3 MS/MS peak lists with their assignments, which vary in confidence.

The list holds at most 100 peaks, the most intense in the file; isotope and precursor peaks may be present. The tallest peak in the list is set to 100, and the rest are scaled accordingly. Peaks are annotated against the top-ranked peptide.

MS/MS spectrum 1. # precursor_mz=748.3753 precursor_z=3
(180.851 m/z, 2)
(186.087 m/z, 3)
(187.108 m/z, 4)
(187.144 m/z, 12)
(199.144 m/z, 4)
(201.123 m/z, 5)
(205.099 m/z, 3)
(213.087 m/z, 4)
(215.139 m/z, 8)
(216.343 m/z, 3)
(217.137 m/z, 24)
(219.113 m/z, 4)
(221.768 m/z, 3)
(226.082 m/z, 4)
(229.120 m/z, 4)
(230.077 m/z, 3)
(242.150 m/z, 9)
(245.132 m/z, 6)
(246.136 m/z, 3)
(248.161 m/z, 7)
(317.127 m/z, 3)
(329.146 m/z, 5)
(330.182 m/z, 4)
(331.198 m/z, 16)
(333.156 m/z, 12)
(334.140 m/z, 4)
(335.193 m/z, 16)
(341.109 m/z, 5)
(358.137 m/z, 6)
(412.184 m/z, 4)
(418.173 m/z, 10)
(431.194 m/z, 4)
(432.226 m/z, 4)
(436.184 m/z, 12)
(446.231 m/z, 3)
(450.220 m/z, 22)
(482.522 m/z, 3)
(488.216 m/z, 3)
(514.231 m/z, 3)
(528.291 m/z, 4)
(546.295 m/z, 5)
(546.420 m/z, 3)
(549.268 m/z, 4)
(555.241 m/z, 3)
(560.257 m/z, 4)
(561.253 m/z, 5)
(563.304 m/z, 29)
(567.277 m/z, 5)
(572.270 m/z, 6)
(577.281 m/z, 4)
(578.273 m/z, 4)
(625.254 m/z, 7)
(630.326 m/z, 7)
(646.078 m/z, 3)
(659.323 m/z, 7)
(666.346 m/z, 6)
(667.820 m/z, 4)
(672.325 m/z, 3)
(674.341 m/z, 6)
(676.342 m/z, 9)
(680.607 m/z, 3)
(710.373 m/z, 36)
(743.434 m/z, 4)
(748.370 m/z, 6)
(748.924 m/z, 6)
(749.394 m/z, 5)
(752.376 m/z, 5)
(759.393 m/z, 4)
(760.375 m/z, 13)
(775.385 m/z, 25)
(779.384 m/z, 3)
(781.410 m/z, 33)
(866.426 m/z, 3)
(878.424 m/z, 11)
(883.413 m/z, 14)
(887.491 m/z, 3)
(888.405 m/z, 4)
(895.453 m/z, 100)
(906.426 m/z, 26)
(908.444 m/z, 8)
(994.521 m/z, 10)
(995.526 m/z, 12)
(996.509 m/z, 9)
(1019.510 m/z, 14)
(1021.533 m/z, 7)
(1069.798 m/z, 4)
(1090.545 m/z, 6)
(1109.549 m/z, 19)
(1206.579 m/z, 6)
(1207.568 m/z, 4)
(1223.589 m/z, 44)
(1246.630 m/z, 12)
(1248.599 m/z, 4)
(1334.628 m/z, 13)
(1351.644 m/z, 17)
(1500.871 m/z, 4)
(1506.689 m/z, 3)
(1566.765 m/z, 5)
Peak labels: 546.295 y5 | 659.323 y6-H2O | 748.370 parent^3 | 878.424 y15^2 | 906.426 b15^2 | 1566.765 b13
Best match: YPARRIHTNDNDIMNLGSR
How sure: possible
Precursor neutral mass: 2242.104 Da

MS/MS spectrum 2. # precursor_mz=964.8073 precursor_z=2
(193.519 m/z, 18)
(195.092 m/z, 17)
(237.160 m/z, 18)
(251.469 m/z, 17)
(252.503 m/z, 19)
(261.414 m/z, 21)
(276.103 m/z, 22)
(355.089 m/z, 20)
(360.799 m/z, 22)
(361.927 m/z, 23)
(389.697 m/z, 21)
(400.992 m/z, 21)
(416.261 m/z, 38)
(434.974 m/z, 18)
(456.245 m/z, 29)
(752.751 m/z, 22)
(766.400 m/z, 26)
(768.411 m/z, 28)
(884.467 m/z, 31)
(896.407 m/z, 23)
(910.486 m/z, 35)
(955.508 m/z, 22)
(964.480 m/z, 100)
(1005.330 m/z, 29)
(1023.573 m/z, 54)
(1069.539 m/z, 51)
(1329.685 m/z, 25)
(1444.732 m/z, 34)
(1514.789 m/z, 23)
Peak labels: -
Best match: no reliable match
Precursor neutral mass: 1927.600 Da

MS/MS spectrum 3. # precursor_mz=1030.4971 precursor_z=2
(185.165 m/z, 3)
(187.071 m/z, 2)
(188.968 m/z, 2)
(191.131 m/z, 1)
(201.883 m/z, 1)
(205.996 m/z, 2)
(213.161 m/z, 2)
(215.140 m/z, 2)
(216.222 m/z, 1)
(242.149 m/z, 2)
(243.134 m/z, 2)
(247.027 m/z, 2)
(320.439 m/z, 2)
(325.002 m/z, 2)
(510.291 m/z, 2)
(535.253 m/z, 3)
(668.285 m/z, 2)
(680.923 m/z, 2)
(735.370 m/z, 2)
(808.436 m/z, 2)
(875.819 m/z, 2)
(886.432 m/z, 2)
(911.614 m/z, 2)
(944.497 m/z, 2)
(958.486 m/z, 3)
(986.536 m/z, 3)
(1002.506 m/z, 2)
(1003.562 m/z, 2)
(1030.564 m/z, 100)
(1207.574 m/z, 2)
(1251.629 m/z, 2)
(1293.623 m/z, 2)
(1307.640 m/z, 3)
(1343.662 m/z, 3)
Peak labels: -
Best match: no confident match
Precursor neutral mass: 2058.980 Da

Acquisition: Origin (species): Saccharomyces cerevisiae. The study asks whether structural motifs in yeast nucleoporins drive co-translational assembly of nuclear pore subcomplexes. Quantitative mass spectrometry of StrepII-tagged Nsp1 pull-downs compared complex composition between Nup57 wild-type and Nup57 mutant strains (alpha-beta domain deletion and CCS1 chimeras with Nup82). Proteolysis: trypsin. Spectra from Orbitrap Fusion Lumos. Charge deconvolution was applied to those fragments whose charge was readable.